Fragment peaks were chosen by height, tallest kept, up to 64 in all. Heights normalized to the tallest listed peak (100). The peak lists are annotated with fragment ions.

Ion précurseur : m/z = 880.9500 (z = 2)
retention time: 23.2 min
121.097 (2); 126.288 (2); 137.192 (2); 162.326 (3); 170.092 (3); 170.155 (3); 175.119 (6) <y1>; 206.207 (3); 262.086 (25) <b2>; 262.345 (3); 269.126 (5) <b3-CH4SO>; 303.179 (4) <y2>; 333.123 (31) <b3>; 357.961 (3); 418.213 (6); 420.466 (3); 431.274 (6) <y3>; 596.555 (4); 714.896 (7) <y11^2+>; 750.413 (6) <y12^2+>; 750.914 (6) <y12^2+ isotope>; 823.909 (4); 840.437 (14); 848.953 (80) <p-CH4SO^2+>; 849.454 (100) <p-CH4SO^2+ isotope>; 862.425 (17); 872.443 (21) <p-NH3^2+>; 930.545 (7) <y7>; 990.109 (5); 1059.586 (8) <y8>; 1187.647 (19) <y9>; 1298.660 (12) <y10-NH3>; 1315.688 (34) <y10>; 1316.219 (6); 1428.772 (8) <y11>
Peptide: NM[Oxidation]AIQQELEKEKQR
ID confidence: 0.99
Runners-up: none
Mods: oxidation on M2 | Chemical formula: C72H125N23O26S | Monoisotopic mass: 1759.8887 Da | Matched intensity: 82% | Cleavages seen: 9 of 13 | Protein: STAM-binding protein (STAMBP, O95630) | Organism: Homo sapiens

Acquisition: Sampled organism(s): Homo sapiens. Digestion of the proteins employed trypsin. For these spectra the fragmentation method was HCD.